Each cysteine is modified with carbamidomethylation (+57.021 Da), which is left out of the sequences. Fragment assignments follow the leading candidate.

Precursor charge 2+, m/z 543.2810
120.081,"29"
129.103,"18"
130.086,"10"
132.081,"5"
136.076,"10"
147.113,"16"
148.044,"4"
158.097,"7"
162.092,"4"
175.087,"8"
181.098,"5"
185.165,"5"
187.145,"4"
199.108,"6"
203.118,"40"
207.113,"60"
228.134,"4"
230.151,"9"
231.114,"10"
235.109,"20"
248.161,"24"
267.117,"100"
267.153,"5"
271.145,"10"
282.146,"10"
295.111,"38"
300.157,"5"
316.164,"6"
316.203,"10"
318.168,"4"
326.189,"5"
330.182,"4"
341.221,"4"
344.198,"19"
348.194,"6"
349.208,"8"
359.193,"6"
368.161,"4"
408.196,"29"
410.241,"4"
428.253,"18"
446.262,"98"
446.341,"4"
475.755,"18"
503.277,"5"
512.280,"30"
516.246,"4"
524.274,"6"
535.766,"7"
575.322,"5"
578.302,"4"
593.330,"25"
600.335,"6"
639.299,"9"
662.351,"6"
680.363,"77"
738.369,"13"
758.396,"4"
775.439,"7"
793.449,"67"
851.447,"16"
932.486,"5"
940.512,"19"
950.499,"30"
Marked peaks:
147.113: y1
524.274: y4
639.299: y5
738.369: y6
851.447: y7
235.109: b2
348.194: b3
129.103: y1-H2O
130.086: y1-NH3
330.182: b3-H2O
207.113: a2
120.081: imm F
Best hit: SFLVDTFEK, 0.85 / something unlisted, 0.15
Formula: C51H76N10O16 | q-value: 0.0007 | Precursor neutral mass: 1084.547 Da | Specificity: one end was not made by the enzyme | Residues whose order the peaks leave open: S1-F2, T6-E8

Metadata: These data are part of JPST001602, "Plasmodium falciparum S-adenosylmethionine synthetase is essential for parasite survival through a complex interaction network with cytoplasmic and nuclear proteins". Sample conditions: organism: Plasmodium falciparum; strain: NF54; extract: streptavidin pull-down of biotinylated proteins; method: nanoLC-MS/MS Orbitrap Exploris 480 DDA positive mode. The protease here was trypsin. Acquired with HCD fragmentation.